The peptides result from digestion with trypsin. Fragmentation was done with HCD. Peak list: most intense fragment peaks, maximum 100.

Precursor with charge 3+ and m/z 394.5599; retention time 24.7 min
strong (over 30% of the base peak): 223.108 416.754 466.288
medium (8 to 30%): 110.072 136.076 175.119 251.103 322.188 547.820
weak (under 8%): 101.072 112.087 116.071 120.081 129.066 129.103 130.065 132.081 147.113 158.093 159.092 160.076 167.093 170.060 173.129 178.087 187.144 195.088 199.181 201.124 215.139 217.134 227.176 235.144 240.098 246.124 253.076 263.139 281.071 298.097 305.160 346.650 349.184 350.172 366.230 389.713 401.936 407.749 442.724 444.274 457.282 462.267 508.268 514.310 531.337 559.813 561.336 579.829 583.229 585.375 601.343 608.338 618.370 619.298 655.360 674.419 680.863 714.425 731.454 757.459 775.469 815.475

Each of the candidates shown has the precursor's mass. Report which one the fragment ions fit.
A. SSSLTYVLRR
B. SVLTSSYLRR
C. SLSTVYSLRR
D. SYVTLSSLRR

D
In terms of matched b and y ions, the counts are 2 for A, 2 for B, 4 for C and 10 for D.

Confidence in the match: confident
Peak assignments:
- y1+ +R, 175.119
- y4+ +SLR, 531.337
- y5+ +S, 618.370
- y6+ +L, 731.454
- y6++, 366.230
- y7++ +T, 416.754
- y8++ +V, 466.288
- y9++ +Y, 547.820
- b2+ +SY, 251.103
- b3+ +V, 350.172
- y1-NH3+, 158.093
- y4-NH3+, 514.310
- y5-NH3+, 601.343
- y6-NH3+, 714.425
- y7-NH3+, 815.475
- y7-H2O++, 407.749
- y8-H2O++, 457.282
- a2+, 223.108
- internal-VT-CO, 173.129
- internal-TL-CO, 187.144
- internal-VT, 201.124
- internal-TL, 215.139
- internal-YV-CO, 235.144
- internal-YV, 263.139
- immonium R-NH3, 112.087
- immonium Y, 136.076